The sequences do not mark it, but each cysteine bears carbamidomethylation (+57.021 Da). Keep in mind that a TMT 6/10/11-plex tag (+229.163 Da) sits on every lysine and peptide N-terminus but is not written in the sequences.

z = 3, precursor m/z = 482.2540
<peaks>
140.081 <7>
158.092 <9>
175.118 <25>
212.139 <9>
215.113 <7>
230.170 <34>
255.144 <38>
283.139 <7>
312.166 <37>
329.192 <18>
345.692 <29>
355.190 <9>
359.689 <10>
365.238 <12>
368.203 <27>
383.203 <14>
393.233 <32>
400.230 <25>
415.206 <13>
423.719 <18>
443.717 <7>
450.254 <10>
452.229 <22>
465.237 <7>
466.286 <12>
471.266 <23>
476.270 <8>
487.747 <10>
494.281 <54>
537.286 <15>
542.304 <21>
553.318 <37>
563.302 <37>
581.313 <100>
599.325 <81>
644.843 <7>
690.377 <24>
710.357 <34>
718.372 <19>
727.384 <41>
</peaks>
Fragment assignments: 175.118 (y1+ +R) | 329.192 (y3+ +GP) | 400.230 (y4+ +A) | 471.266 (y5+ +A) | 542.304 (y6+ +A) | 599.325 (y7+ +G) | 727.384 (y8+ +Q) | 393.233 (b1+ +Y) | 494.281 (b2+ +T) | 581.313 (b3+ +S) | 718.372 (b4+ +H) | 359.689 (b4++) | 423.719 (b5++ +Q) | 452.229 (b6++ +G) | 487.747 (b7++ +A) | 158.092 (y1-NH3+) | 255.144 (y2-NH3+) | 312.166 (y3-NH3+) | 383.203 (y4-NH3+) | 710.357 (y8-NH3+) | 476.270 (b2-H2O+) | 563.302 (b3-H2O+) | 415.206 (b5-NH3++) | 443.717 (b6-NH3++) | 365.238 (a1+) | 466.286 (a2+) | 553.318 (a3+) | 690.377 (a4+) | 230.170 (cleaved tag)
Likeliest peptide: YTSHQGAAAGPR (near certain, 99%)
Molecular formula: C59[13C]4H98N19[15N]O19; Monoisotopic mass: 1443.7422 Da; Explained intensity: 86%; Bonds covered: 10 of 11; Species: Rattus norvegicus

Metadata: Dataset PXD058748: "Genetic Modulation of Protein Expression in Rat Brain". The sample material stems from Rattus norvegicus. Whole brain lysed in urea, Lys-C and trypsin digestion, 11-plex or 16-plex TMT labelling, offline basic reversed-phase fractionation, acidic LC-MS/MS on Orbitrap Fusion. Sample conditions: material: whole brain. Digested with trypsin. Peptides were fragmented with HCD and the spectra were recorded on Orbitrap Fusion.